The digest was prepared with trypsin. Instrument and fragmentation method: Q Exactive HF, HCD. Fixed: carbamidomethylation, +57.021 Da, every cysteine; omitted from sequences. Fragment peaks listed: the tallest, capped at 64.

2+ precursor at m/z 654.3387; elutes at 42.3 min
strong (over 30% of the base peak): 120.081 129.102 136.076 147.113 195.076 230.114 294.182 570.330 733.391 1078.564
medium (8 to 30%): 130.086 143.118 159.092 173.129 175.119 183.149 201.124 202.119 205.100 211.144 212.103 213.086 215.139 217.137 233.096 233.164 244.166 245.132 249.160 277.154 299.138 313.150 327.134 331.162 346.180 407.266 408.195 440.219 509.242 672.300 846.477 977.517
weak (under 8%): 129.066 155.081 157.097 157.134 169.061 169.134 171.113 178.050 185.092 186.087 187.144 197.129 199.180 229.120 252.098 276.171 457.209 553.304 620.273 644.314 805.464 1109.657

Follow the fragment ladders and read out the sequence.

The uncharged mass of the precursor at m/z 654.3387 (2+) is 1306.663 Da.

y ladder, starting at 19.018 for water plus a proton, read from the C-terminus:
y1 147.113: +128.095 = K
y2 294.182: +147.069 = F
y3 407.266: +113.084 = L/I
y4 570.330: +163.064 = Y
y5 733.391: +163.061 = Y
y6 846.477: +113.086 = L/I
y7 977.517: +131.040 = M
y8 1078.564: +101.047 = T
Delta mass, final y ion to intact peptide (MH+): 229.11 = a gap (could be Q + T, in either order)

b ladder, starting at 1.007 for a proton, read from the N-terminus:
b2 230.114: +229.107 = a gap (could be Q + T, in either order)
b3 331.162: +101.048 = T

Sequence with mass gaps: [gap 229.107]TMLYYLFK. Any L could be I.

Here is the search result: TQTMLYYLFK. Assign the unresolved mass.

- TQ: calculated 229.106, observed 229.107
Its calculated mass is 1306.663 Da, and the precursor gives 1306.663.

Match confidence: 0.99
Fragment annotation: y_1 = 147.113, y_2 = 294.182, y_3 = 407.266, y_4 = 570.330, y_5 = 733.391, y_6 = 846.477, y_7 = 977.517, y_8 = 1078.564, b_2 = 230.114, b_3 = 331.162, y_1-H2O = 129.102, y_1-NH3 = 130.086, y_2-H2O = 276.171, y_2-NH3 = 277.154, y_4-NH3 = 553.304, b_2-H2O = 212.103, b_2-NH3 = 213.086, b_3-H2O = 313.150, a_2 = 202.119, int(TM-CO) = 205.100, int(ML-CO) = 217.137, int(TM) = 233.096, int(ML) = 245.132, int(YY-CO) = 299.138, int(YY) = 327.134, int(TML) = 346.180, int(MLY) = 408.195, int(LYY) = 440.219, int(TMLY) = 509.242, imm F = 120.081, imm Y = 136.076